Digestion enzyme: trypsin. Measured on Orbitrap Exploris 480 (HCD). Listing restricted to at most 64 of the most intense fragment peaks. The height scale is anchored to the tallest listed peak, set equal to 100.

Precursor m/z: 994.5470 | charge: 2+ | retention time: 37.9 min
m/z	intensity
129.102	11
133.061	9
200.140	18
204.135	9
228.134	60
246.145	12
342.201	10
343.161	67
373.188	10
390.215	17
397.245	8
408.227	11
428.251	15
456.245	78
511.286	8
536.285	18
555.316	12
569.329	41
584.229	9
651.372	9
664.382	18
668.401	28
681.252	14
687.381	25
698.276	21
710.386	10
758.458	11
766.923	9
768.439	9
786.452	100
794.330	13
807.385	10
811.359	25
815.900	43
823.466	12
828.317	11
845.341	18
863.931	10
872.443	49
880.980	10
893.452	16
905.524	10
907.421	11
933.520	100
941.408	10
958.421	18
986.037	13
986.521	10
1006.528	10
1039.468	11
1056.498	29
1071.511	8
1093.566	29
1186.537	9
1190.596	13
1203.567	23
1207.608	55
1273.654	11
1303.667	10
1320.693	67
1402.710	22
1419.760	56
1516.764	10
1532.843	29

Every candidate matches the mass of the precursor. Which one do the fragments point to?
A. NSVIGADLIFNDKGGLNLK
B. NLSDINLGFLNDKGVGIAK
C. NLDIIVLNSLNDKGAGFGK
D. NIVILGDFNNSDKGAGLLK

C = NLDIIVLNSLNDKGAGFGK. Totals of matched b and y ions: 0 for A, 2 for B, 20 for C and 3 for D.

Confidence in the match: confident, 99%
Fragment annotation:
y1-H2O	129.102
a2	200.140
y2	204.135
b2	228.134
int LDI	342.201
b3	343.161
y4	408.227
a4	428.251
b4	456.245
y6	536.285
b5	569.329
b6-NH3	651.372
y7	664.382
b6	668.401
y14^2	710.386
y15^2	766.923
y16^2	823.466
y17^2	880.980
y9	893.452
parent-NH3^2	986.037
y10	1006.528
y11	1093.566
y12-NH3	1190.596
y12	1207.608
y13-NH3	1303.667
y13	1320.693
y14	1419.760
y15	1532.843
Looks chimeric with: KFNPSLVFPNEENNLLN (2+, m/z 995.00): y1 133.061, y2 246.145, b3 390.215, b6 687.381, b7 786.452, b8 933.520, y9 1056.498, y10 1203.567, b11 1273.654, b12 1402.710